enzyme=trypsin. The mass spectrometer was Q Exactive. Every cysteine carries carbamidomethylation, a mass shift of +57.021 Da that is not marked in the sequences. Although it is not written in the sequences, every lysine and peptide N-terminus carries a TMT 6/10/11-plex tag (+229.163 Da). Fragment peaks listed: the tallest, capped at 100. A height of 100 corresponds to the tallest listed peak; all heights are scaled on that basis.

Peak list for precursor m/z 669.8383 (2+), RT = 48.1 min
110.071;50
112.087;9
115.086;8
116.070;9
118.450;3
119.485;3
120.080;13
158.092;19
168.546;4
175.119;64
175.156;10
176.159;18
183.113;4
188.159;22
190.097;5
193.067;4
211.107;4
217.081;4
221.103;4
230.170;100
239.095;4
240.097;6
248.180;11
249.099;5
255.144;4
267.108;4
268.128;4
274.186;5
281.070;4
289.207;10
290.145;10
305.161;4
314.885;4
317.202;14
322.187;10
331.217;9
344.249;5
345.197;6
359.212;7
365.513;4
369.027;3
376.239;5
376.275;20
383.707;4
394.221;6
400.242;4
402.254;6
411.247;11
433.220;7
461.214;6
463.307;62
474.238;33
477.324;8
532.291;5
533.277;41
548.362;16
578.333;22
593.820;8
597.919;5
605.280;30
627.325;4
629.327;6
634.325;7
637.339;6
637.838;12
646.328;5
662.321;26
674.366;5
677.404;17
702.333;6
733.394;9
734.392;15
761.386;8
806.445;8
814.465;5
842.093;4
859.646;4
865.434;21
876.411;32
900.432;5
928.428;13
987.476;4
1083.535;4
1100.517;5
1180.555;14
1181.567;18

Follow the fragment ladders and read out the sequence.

The precursor has m/z 669.8383 and charge 2+, which gives a neutral mass of 1337.662 Da.

y-ion series, C-terminus onward, starting at 19.018 (water plus a proton):
y1 175.119: +156.101 = R
y2 274.186: +99.067 = V
y3 411.247: +137.061 = H
y5 637.339: +226.092 = tentatively E + P, order unknown
y6 734.392: +97.053 = P
y7 865.434: +131.042 = M
Difference between MH+ and the last y ion: 473.24 = tentatively D + E, or M(+15.99) + P, after taking off the terminal +229.16, order unknown

b ladder as read from the N-terminus, with a proton (1.007) as the base:
b1 359.212: +358.205 = E with the terminal +229.16
b2 474.238: +115.026 = D
b3 605.280: +131.042 = M
b4 702.333: +97.053 = P
b6 928.428: +226.095 = tentatively E + P, order unknown
Taking water and the last b ion from MH+ leaves 392.23 = a gap, not read here

Result: EDMP<226.095>HVR, incomplete where a mass is shown.

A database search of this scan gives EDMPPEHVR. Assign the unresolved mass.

PE accounts for the 226.095 gap (calc. 226.095).
Calculated mass 1337.660 Da; observed 1337.662 Da.

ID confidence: confident
Matched peaks:
110.071 imm(H)
112.087 imm(R-NH3)
158.092 y1-NH3
175.119 y1
230.170 whole tag
274.186 y2
331.217 a1
359.212 b1
394.221 y3-NH3
411.247 y3
433.220 y7^2
461.214 internal-PPEH
474.238 b2
605.280 b3
637.339 y5
702.333 b4
734.392 y6
865.434 y7
900.432 a6
928.428 b6
Probably co-isolated: STDEVDSK/2 at m/z 669.86, with y1 376.275, y2 463.307, b3 533.277, y3 578.333, b4 662.321, y4 677.404, b5 761.386, y5 806.445, b6 876.411